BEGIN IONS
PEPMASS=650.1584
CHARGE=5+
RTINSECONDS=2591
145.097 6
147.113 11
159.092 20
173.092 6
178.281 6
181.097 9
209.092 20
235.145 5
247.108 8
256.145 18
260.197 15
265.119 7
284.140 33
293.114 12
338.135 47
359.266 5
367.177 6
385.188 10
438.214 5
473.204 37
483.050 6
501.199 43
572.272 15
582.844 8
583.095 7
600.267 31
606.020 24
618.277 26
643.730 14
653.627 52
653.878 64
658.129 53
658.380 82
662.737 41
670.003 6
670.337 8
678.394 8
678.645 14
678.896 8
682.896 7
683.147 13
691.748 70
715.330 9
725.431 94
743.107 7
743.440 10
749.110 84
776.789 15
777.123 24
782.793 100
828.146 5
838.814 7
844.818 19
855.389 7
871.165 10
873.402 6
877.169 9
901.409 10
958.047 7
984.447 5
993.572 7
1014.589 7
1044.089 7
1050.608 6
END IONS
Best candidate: EPEYVPWTATSGPGGIRTVIIRQHEIVLK
Certainty: very likely, 90%
Next best: none
Molecular formula: C148H236N40O42
Calculated mass: 3245.7561 Da
Share of listed intensity explained: 57%
Bonds covered: 11 of 28
Taxon: Homo sapiens
Measured neutral mass: 3245.756 Da
Residues the ladder does not order: E1-V5, P13-I26
Assignments: internal TA-CO 145.097, y1 147.113, imm W 159.092, internal TA 173.092, b2-H2O 209.092, internal PW-CO 256.145, y2 260.197, internal EY-CO 265.119, internal PW 284.140, internal EY 293.114, b3-H2O 338.135, y3 359.266, internal PWT-H2O 367.177, internal PWT 385.188, b4-H2O 501.199, b5-H2O 600.267, b5 618.277, y17 3+ 643.730, y18 3+ 662.737, y19 3+ 691.748, b6 715.330, y20 3+ 725.431, y21 3+ 749.110, y22 3+ 782.793, y23 3+ 844.818, y24 3+ 877.169, b7 901.409, b8-H2O 984.447

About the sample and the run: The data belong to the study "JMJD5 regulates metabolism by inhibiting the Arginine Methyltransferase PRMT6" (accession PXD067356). Species in the dataset: Homo sapiens and Mus musculus. The study asks how the dioxygenase JMJD5 acts on its targets and identifies arginine hydroxylation of ISY1, which then inhibits PRMT6. These runs analyse ISY1 in the presence of wild-type or catalytically dead JMJD5, in triplicate, presumably to detect the JMJD5-dependent hydroxylation. Digestion of the proteins employed trypsin. Spectra were acquired by HCD fragmentation; the instrument was Orbitrap Fusion Lumos.